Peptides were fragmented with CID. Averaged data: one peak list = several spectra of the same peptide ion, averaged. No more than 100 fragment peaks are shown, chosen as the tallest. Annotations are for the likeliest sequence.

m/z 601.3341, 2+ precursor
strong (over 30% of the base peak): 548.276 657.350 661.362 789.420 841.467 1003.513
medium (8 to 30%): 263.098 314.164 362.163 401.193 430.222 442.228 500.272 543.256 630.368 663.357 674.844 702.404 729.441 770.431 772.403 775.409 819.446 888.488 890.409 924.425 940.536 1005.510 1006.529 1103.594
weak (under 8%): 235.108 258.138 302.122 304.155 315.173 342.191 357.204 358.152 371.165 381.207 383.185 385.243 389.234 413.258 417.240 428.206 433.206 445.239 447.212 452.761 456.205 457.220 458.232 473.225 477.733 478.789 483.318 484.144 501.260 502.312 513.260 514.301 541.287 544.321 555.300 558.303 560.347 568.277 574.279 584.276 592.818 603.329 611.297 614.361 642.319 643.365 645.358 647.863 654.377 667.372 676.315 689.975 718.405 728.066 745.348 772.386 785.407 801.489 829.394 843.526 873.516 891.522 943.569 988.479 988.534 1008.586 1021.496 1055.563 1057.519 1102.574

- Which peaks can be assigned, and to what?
  y(2) = 304.155, y(3) = 417.240, y(4) = 548.276, y(5) = 661.362, y(6) = 789.420, y(7) = 888.488, y(8) = 1003.513, y(9) = 1102.574, b(3) = 314.164, b(5) = 541.287, b(6) = 654.377, b(7) = 785.407, y(5)-H2O = 643.365, y(6)-NH3 = 772.403, prec-NH3^2 = 592.818, int VDVQ = 442.228, b(3) M+1 = 315.173

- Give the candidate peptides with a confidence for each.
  {"VVDVQIMLER": 0.99}